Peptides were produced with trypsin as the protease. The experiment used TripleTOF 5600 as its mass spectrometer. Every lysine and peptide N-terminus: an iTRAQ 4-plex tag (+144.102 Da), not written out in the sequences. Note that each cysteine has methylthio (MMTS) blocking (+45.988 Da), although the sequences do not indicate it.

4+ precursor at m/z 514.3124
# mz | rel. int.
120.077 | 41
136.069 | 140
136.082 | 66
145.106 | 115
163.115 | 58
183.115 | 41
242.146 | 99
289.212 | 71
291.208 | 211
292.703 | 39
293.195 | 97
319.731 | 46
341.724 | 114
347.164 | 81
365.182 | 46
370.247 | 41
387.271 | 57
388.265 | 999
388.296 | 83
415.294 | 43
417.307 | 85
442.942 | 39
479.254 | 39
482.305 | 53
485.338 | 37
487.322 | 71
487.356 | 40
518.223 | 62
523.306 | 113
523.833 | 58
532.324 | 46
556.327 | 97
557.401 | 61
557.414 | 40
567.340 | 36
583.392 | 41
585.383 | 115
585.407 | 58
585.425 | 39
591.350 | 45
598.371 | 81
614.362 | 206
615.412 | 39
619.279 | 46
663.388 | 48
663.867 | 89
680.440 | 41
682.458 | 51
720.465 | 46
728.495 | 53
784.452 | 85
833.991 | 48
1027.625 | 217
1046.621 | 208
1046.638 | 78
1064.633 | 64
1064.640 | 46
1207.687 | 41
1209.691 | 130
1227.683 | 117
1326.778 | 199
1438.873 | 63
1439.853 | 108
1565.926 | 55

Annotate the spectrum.
388.265 [y2+]; 417.307 [b1+]; 585.407 [b3+]; 682.458 [b4+]; 341.724 [b4++]; 482.305 [b7++]; 1064.633 [b8+]; 1227.683 [b9+]; 614.362 [b9++]; 1326.778 [b10+]; 1439.853 [b11+]; 784.452 [b12++]; 833.991 [b13++]; 598.371 [y4-NH3+]; 1046.621 [b8-H2O+]; 1209.691 [b9-H2O+]; 557.401 [a3+]; 1027.625 [precursor++]

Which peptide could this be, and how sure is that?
{"KPAPPPSTYVIQVPK": 0.99}

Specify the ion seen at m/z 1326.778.
You are looking at b10+ at m/z 1326.778, which corresponds to the first 10 residues (KPAPPPSTYV), charge 1+.